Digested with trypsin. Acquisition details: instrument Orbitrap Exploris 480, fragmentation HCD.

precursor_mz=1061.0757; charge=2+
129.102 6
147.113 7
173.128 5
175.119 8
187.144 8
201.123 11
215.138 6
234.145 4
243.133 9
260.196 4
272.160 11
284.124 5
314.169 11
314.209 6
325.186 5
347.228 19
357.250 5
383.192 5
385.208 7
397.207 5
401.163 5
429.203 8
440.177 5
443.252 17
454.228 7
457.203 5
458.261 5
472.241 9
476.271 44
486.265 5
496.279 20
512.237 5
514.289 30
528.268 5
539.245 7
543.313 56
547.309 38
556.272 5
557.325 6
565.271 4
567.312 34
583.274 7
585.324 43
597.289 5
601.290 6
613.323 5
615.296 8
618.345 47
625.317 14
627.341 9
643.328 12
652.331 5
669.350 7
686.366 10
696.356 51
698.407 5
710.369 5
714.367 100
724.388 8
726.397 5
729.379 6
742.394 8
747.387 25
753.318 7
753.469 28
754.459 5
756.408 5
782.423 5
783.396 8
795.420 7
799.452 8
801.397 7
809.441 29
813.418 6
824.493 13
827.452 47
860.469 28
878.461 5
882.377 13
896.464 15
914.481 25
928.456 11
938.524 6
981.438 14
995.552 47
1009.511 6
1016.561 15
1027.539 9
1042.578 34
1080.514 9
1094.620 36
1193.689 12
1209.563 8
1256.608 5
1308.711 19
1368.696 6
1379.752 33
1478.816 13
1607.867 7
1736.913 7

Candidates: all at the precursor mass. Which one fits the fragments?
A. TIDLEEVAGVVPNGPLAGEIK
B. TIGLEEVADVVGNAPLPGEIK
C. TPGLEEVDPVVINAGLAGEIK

It is B, TIGLEEVADVVGNAPLPGEIK. Ion types: b and y; matched: 9 for A, 21 for B and 3 for C.

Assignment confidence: firm, 99%
Assignments: y_1-H2O = 129.10; y_1 = 147.11; a_2 = 187.14; b_2 = 215.14; y_2 = 260.20; b_3 = 272.16; internal-PGE = 284.12; internal-DVV = 314.17; internal-VADV = 385.21; internal-LPGE = 397.21; b_5-H2O = 496.28; b_5 = 514.29; y_5 = 543.31; b_6-H2O = 625.32; b_6 = 643.33; b_7-H2O = 724.39; b_7 = 742.39; b_8-H2O = 795.42; y_8 = 824.49; b_9 = 928.46; y_9 = 938.52; y_10 = 995.55; b_10-H2O = 1009.51; b_10 = 1027.54; y_11 = 1094.62; y_12 = 1193.69; y_13 = 1308.71; b_14 = 1368.70; y_14 = 1379.75; y_15 = 1478.82; y_16 = 1607.87; y_17 = 1736.91
Probably co-isolated: VGNEGVITVEEAKTAETELEVVEGMQFDR, 3+, precursor 1060.52. Ions: y_1 = 175.12; b_5 = 457.20; b_6 = 556.27; y_4 = 565.27; y_7 = 882.38; y_9 = 1080.51; y_10 = 1209.56